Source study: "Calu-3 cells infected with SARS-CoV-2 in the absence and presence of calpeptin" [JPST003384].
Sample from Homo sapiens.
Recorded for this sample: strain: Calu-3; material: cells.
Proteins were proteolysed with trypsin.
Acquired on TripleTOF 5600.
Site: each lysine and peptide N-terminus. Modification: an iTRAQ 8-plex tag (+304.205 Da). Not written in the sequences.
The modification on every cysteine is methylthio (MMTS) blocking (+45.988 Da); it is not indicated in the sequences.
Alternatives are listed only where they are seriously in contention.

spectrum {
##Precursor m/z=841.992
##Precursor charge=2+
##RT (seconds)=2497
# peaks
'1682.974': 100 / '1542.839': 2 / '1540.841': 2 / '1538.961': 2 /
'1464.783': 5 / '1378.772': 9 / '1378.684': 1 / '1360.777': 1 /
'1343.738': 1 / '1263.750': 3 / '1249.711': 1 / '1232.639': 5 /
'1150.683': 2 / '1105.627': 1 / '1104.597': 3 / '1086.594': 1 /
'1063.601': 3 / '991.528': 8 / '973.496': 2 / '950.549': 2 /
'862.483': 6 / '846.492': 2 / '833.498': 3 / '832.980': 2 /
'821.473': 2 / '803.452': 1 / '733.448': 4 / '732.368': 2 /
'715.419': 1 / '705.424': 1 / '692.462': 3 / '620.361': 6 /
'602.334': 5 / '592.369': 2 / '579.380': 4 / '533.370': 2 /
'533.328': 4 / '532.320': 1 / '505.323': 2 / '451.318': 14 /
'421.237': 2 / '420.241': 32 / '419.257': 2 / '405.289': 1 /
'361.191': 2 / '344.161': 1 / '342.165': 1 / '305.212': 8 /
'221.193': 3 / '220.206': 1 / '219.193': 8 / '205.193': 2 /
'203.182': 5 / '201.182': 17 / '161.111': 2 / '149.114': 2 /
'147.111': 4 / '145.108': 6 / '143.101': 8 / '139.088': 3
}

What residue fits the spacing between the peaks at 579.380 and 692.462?
The spacing of 113.082 matches leucine or isoleucine (L/I), whose residue mass is 113.084.

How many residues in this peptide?
Number of residues: 9.

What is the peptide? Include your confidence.
1) DLSLEEIQK, high

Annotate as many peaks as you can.
305.212 is cleaved tag | 420.241 is b1 | 451.318 is y1 | 505.323 is a2 | 532.320 is y6²⁺ | 533.328 is b2 | 579.380 is y2 | 592.369 is a3 | 620.361 is b3 | 692.462 is y3 | 733.448 is b4 | 832.980 is precursor-H2O²⁺ | 862.483 is b5 | 950.549 is y5 | 991.528 is b6 | 1086.594 is b7-H2O | 1263.750 is y8 | 1682.974 is precursor

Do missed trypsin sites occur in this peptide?
None were missed.

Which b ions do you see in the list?
b1, b2, b3, b4, b5 and b6.

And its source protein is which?
Stathmin (STMN1, P16949), residues 44 to 52 (other genes whose proteins hold it: 1).

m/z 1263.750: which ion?
At m/z 1263.750: y8, corresponding to the last 8 residues (LSLEEIQK), charge 1+.